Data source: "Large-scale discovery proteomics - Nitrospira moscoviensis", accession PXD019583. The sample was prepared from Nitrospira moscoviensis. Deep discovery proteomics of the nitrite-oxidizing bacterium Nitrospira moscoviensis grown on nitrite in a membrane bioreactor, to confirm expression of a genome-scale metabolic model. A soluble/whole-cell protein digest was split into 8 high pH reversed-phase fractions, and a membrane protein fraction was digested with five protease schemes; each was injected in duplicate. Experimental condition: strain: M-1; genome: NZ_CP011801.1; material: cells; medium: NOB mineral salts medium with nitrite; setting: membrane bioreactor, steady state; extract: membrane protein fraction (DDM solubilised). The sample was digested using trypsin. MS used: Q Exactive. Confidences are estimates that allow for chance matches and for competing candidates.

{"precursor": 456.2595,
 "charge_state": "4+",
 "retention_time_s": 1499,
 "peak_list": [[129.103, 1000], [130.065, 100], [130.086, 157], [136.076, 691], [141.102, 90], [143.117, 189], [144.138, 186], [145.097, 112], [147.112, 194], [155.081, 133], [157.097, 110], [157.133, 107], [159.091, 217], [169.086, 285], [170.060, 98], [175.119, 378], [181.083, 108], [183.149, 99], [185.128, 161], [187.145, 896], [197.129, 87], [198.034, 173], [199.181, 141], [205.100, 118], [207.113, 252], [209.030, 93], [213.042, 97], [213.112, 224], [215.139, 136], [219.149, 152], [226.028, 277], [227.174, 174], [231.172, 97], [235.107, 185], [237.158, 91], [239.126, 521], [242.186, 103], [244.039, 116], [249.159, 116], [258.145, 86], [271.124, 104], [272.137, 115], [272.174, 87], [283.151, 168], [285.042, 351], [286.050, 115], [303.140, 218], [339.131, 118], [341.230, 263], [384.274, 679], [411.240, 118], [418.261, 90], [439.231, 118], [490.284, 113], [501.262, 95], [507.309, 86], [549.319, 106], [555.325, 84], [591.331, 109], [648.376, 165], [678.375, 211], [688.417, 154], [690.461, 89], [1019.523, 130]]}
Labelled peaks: 147.112 [y1 +K], 418.261 [y4 +GTL], 555.325 [y5 +H], 1019.523 [y9], 215.139 [b2 +TL], 129.103 [y1-H2O], 130.086 [y1-NH3], 242.186 [y2-H2O], 501.262 [y9-H2O++], 678.375 [y12-H2O++], 197.129 [b2-H2O], 187.145 [a2], 136.076 [immonium Y]
Ranked matches:
  TLAYLLKYDSVHGTLK [probable, 90%]
PTMs: none
Molecular formula: C85H136N20O24
Calculated monoisotopic mass: 1821.0036 Da
Explained intensity: 31%
Protein match: Glyceraldehyde-3-phosphate dehydrogenase (gapA, A0A0K2G8Y1)
Position in protein: 40-55